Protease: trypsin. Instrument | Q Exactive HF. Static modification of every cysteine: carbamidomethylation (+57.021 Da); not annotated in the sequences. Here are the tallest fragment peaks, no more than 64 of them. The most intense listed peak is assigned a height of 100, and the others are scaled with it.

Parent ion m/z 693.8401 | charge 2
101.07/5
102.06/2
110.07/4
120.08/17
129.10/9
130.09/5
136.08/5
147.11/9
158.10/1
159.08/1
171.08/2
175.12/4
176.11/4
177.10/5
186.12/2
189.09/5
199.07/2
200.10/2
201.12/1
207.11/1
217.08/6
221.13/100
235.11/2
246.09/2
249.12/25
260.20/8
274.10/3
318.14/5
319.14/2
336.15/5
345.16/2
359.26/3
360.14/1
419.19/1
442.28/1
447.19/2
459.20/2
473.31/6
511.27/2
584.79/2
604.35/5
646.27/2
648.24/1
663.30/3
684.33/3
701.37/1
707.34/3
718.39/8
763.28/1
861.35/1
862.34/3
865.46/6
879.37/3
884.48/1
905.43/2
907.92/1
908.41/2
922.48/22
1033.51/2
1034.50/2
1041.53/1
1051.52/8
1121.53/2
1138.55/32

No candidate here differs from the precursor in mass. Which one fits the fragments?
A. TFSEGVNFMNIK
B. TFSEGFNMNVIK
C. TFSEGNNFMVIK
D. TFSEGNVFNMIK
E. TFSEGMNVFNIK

Answer: B

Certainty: 99%
Labelled peaks: 102.06 immonium E, 120.08 immonium F, 129.10 y1-H2O, 130.09 y1-NH3, 147.11 y1, 189.09 int SE-CO, 199.07 int SE-H2O, 207.11 int FS-CO, 217.08 int SE, 221.13 a2, 235.11 int FS, 246.09 int NM, 249.12 b2, 260.20 y2, 274.10 int SEG, 318.14 b3-H2O, 319.14 int GFN, 336.15 b3, 345.16 int MNV, 359.26 y3, 447.19 b4-H2O, 459.20 int NMNV, 473.31 y4, 604.35 y5, 701.37 y6-NH3, 718.39 y6, 865.46 y7, 922.48 y8, 1033.51 y9-H2O, 1034.50 y9-NH3, 1051.52 y9, 1121.53 y10-NH3, 1138.55 y10